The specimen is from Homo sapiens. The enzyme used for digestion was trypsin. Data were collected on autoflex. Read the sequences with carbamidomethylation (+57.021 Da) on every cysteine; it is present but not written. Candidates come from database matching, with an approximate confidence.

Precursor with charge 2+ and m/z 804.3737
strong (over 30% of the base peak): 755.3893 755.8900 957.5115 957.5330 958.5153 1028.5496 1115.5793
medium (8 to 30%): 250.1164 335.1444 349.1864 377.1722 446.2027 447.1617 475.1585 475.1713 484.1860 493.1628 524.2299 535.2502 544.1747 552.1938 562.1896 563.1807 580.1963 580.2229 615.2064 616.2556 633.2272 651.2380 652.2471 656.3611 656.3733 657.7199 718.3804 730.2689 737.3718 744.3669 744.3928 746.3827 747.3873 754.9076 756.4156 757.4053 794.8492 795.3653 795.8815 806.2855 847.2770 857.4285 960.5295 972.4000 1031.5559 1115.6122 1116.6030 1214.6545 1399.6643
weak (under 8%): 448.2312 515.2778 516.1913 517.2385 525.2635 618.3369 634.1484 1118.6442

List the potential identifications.
ES[+79.9663]PVSAPLEGLICR
P(correct): 99%

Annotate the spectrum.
{"y2": 335.14, "y3": 448.23, "b4-18": 475.16, "b4": 493.16, "b5-18": 562.19, "b5": 580.20, "y5": 618.34, "b6-18": 633.23, "b6": 651.24, "y12^2": 656.36, "b7-18": 730.27, "y6": 747.39, "parent-98^2": 755.39, "parent-18^2": 795.37, "y8": 957.51, "y8 13C": 958.52, "b9-18": 972.40, "y9": 1028.55, "y10": 1115.58, "y11": 1214.65}

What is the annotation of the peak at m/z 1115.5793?
m/z 1115.5793 is y10: the last 10 residues (SAPLEGLICR), charge 1+.